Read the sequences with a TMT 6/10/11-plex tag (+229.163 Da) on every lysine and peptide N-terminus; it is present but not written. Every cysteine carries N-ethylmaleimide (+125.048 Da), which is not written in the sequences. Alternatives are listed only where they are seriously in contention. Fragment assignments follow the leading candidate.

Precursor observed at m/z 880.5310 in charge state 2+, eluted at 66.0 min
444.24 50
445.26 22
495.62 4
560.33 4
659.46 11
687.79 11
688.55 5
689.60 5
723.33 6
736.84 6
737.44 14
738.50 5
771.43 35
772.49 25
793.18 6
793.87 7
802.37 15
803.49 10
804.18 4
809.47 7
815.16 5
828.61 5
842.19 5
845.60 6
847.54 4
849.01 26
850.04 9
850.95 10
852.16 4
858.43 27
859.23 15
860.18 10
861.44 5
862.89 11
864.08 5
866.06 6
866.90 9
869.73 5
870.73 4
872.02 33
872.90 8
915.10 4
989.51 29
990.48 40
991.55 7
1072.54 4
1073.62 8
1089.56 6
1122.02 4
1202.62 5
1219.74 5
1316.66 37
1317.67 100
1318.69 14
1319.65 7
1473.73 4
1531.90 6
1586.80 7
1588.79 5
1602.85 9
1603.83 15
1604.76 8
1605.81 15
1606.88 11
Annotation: y4 at 444.24, y7 +VLD at 771.43, y9 +WD at 1072.54, b4 at 989.51, b7 +VLD at 1316.66
Leading candidate: TKWDVLDGVIR
Reliability: confident
Other possibilities: none found
Elemental formula: C75[13C]8H136N18[15N]2O21
Mass error: +4.3 ppm
Matched intensity: 19%
Bonds covered: 3 of 10
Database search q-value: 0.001
Order not shown by the fragments: T1-K2, W3-D4, V5-D7, G8-R11

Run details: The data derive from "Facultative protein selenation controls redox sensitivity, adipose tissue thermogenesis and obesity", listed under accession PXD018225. The sample is from Mus musculus. Digestion: trypsin. For these measurements the instrument was LTQ Orbitrap Velos and fragmentation was done by CID. The fragment scans are low resolution (about ±0.5 m/z).